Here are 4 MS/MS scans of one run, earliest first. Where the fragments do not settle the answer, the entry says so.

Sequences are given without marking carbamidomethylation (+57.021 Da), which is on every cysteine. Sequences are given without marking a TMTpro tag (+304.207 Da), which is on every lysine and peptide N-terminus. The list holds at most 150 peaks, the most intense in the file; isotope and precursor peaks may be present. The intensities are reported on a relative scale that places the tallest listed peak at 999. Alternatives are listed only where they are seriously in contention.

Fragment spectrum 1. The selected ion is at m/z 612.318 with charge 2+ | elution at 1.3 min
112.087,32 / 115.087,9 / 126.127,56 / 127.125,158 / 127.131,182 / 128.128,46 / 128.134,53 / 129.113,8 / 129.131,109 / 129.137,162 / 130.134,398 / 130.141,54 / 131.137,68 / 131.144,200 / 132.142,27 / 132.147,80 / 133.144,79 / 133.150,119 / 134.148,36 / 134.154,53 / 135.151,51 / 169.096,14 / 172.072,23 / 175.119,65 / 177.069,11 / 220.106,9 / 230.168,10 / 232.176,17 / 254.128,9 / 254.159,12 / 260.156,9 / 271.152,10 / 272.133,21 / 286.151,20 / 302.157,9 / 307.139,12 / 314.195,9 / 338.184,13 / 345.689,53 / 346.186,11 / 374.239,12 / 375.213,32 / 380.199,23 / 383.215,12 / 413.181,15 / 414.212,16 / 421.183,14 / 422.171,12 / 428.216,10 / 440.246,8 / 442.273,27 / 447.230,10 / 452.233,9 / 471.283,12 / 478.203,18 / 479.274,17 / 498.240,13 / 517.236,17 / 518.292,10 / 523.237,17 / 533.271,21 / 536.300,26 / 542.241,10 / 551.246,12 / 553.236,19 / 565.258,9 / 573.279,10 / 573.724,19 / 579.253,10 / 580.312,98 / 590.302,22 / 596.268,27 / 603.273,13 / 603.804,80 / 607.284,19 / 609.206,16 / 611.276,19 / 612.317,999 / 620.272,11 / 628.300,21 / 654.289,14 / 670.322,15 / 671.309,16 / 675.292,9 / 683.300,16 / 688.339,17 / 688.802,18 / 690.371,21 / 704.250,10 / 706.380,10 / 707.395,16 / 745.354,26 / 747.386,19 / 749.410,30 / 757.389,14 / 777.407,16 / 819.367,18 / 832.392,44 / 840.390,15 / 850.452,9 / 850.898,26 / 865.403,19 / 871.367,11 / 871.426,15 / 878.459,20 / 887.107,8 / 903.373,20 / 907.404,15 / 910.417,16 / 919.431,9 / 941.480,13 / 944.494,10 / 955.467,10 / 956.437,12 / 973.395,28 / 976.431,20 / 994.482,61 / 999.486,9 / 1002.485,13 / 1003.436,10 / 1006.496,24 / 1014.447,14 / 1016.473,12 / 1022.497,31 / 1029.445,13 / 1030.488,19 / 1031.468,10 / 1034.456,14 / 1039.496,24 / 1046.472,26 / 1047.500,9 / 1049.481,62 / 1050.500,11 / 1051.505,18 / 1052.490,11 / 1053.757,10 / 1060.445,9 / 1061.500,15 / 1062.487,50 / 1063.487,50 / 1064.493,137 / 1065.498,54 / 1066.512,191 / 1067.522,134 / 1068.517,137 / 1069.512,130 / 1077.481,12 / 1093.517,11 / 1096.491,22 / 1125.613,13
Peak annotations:
y_1 +R: 175.12
y_3 +GN: 346.19
y_4 +T: 447.23
y_7 +PGS: 688.34
y_8 +G: 745.35
y_9 +S: 832.39
b_2 +SS: 479.27
b_3 +G: 536.30
b_5 +PG: 690.37
b_6 +S: 777.41
b_7 +T: 878.46
y_2-H2O: 271.15
y_2-NH3: 272.13
y_5-NH3: 517.24
y_6-H2O: 573.28
y_7-H2O: 670.32
y_7-NH3: 671.31
b_3-H2O: 518.29
a_6: 749.41
prec-NH3(2+): 603.80
prec(2+): 612.32
R-NH3 immonium: 112.09
R immonium: 129.11
reporter ion: 126.13
reporter ion: 127.13
reporter ion: 127.13
reporter ion: 128.13
reporter ion: 128.13
reporter ion: 129.13
reporter ion: 129.14
reporter ion: 130.13
reporter ion: 130.14
reporter ion: 131.14
reporter ion: 131.14
reporter ion: 132.14
reporter ion: 132.15
reporter ion: 133.14
reporter ion: 133.15
reporter ion: 134.15
reporter ion: 134.15
reporter ion: 135.15
Plausible peptides: {"SSGPGSTGNR": "99%"}

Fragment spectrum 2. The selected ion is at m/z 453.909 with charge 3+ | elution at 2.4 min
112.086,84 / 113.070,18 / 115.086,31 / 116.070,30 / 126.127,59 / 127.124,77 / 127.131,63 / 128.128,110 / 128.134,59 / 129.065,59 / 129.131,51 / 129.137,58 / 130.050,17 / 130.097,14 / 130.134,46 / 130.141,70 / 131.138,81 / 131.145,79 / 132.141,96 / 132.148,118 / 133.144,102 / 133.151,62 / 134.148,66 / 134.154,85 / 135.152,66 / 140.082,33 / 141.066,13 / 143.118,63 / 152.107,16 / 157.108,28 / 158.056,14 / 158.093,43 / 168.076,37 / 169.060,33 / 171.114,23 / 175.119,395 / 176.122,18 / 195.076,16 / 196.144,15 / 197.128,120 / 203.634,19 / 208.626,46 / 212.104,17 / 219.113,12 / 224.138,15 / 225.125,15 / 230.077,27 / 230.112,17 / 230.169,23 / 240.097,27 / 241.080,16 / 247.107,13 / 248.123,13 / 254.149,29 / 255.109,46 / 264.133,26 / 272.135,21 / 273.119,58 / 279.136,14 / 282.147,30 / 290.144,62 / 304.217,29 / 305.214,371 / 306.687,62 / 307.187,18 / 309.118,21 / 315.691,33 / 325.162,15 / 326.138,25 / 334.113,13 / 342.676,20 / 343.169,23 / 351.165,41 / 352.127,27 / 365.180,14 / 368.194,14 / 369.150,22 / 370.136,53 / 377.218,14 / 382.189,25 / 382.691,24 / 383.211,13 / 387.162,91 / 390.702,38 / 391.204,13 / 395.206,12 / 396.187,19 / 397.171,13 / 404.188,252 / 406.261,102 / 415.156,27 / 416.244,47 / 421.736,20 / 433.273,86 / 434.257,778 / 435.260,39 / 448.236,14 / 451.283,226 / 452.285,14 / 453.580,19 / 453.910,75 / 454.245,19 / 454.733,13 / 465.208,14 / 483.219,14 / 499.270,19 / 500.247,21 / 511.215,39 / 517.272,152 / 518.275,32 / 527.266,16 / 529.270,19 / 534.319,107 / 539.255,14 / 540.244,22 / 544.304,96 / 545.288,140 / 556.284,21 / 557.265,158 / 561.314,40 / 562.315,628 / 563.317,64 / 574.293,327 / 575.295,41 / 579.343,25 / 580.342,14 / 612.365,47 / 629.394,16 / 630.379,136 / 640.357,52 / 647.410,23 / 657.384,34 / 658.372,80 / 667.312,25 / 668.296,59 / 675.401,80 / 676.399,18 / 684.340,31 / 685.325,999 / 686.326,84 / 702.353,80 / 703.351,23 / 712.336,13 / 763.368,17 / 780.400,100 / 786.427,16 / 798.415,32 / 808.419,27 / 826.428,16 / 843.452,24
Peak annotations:
y_1 +R: 175.12
y_2 +D: 290.14
y_3 +N: 404.19
y_4 +L: 517.27
y_5 +G: 574.29
y_6 +Q(-17.03): 685.33
y_6(2+): 343.17
y_7 +L: 798.42
b_1 +E: 434.26
b_2 +Q: 562.32
b_3 +L: 675.40
b_4 +Q(-17.03): 786.43
b_5 +G: 843.45
y_1-H2O: 157.11
y_1-NH3: 158.09
y_2-H2O: 272.14
y_2-NH3: 273.12
y_3-NH3: 387.16
y_4-NH3: 500.25
y_5-H2O: 556.28
y_5-NH3: 557.27
y_5-NH3(2+): 279.14
y_6-H2O: 667.31
y_6-NH3: 668.30
y_7-H2O: 780.40
y_7-H2O(2+): 390.70
b_2-H2O: 544.30
b_2-NH3: 545.29
b_3-H2O: 657.38
b_3-NH3: 658.37
b_5-NH3: 826.43
a_1: 406.26
a_2: 534.32
a_3: 647.41
prec-NH3(3+): 448.24
prec(3+): 453.91
internal Q(-17.03)G-CO: 141.07
internal GL-CO: 143.12
internal Q(-17.03)G: 169.06
internal GL: 171.11
internal LQ(-17.03)-CO: 197.13
internal LQ(-17.03): 225.13
internal ND: 230.08
internal LQ(-17.03)G: 282.15
internal Q(-17.03)GLN: 396.19
R-NH3 immonium: 112.09
tag ion: 305.21
reporter ion: 126.13
reporter ion: 127.12
reporter ion: 127.13
reporter ion: 128.13
reporter ion: 128.13
reporter ion: 129.13
reporter ion: 129.14
reporter ion: 130.13
reporter ion: 130.14
reporter ion: 131.14
reporter ion: 131.15
reporter ion: 132.14
reporter ion: 132.15
reporter ion: 133.14
reporter ion: 133.15
reporter ion: 134.15
reporter ion: 134.15
reporter ion: 135.15
y_1 isotope: 176.12
y_7-H2O(2+) isotope: 391.20
b_1 isotope: 435.26
prec(3+) isotope: 454.25
y_4 isotope: 518.28
b_2 isotope: 563.32
y_5 isotope: 575.30
b_3 isotope: 676.40
y_6 isotope: 686.33
Plausible peptides: {"EQLQ(-17.03)GLNDR": "70%"}

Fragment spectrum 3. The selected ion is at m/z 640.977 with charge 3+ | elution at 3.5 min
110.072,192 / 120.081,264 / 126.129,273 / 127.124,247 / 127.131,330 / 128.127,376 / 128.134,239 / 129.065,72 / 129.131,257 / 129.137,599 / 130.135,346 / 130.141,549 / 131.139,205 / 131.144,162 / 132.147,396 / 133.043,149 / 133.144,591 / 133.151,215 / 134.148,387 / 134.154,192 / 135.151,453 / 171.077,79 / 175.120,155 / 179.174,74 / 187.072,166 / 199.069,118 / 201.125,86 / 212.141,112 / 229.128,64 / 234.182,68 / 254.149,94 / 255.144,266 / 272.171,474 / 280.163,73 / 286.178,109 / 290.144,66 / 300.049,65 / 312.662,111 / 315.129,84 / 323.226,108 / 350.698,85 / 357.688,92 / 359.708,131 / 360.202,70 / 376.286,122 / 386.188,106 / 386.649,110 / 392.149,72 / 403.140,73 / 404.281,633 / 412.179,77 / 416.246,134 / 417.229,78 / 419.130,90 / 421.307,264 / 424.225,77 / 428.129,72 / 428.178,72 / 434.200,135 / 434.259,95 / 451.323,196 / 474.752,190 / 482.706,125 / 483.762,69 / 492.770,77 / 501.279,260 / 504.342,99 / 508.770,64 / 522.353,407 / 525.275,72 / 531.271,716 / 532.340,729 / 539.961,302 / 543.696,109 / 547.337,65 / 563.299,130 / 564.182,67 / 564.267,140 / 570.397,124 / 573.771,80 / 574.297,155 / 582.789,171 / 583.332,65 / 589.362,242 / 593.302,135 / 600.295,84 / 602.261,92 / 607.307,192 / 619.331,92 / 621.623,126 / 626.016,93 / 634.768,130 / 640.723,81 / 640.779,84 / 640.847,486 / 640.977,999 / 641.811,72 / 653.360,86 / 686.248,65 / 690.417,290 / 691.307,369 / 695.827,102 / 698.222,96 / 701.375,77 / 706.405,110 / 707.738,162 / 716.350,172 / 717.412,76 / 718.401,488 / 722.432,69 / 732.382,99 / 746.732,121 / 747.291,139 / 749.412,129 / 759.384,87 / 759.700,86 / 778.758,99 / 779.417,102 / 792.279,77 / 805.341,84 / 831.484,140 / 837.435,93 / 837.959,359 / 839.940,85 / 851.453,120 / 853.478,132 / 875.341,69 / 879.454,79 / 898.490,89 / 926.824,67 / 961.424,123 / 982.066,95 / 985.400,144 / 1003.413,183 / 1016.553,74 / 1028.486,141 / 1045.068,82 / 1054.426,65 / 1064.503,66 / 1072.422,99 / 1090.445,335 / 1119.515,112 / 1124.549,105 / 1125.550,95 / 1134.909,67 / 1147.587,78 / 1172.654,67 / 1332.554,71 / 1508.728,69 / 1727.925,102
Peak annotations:
y_1 +R: 175.12
y_2 +P: 272.17
y_5 +GAM: 531.27
y_6 +C: 691.31
y_7 +N: 805.34
y_9 +ES(-18.01): 1003.41
y_10 +S: 1090.45
y_11(2+) +L: 602.26
y_12 +E: 1332.55
b_1 +V: 404.28
b_2 +Q: 532.34
b_3 +G: 589.36
b_4 +E: 718.40
b_5 +L: 831.48
y_2-NH3: 255.14
y_3-NH3: 386.19
y_9-H2O: 985.40
y_10-H2O: 1072.42
b_4-NH3: 701.38
a_1: 376.29
a_2: 504.34
prec(3+): 640.98
internal QGE: 315.13
internal NCGA: 403.14
C(cam) immonium: 133.04
reporter ion: 126.13
reporter ion: 127.12
reporter ion: 127.13
reporter ion: 128.13
reporter ion: 128.13
reporter ion: 129.13
reporter ion: 129.14
reporter ion: 130.14
reporter ion: 130.14
reporter ion: 131.14
reporter ion: 131.14
reporter ion: 132.15
reporter ion: 133.14
reporter ion: 133.15
reporter ion: 134.15
reporter ion: 134.15
reporter ion: 135.15
Plausible peptides: {"VQGELSES(-18.01)NCGAMPR": "55%", "VQGELSE(-18.01)SNCGAMPR": "30%"}
Positional isomers that this scan does not fully resolve.

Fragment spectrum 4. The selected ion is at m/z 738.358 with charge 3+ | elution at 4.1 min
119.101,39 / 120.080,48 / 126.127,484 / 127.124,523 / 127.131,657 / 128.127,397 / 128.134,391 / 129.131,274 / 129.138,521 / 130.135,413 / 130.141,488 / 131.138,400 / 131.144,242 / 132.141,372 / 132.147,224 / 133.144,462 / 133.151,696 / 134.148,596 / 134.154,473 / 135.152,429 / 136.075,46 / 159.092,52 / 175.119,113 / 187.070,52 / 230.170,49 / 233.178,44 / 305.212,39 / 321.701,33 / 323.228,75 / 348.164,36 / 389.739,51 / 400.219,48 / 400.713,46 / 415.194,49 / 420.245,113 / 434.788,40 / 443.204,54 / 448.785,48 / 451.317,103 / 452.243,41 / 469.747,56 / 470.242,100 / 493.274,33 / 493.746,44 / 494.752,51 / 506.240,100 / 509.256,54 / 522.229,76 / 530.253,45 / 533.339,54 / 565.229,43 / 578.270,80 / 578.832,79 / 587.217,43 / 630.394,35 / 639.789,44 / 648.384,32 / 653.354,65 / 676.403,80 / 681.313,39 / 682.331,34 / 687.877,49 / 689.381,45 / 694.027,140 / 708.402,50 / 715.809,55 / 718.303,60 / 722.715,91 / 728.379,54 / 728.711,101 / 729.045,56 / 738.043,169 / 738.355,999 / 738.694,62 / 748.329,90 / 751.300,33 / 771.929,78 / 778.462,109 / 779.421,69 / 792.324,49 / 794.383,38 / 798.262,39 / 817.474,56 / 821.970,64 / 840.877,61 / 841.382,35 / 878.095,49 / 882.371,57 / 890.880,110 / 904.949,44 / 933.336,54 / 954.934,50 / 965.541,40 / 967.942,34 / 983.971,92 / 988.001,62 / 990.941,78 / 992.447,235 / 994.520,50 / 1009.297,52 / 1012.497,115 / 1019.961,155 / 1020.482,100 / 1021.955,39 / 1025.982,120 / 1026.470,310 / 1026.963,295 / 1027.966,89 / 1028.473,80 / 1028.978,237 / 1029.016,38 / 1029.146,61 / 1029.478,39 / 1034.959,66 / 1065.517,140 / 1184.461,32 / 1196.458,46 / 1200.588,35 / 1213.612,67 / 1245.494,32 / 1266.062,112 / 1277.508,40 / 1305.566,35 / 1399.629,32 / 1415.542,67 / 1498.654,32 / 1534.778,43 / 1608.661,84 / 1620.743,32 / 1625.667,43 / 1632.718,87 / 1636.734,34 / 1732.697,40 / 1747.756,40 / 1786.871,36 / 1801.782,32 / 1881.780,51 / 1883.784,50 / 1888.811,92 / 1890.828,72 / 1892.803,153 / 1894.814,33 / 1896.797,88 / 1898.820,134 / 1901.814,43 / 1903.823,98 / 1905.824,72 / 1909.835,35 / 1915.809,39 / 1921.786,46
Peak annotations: nothing assigned
Plausible peptides: unknown

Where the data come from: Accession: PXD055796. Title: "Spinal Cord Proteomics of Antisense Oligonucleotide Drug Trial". Source organism: Homo sapiens. Recorded for this sample: run type: fraction series; material: spinal cord tissue; extract: high-pH reversed-phase peptide fraction; fraction: 49. The digest was prepared with trypsin. Fragment spectra were generated by HCD and measured on Orbitrap Astral.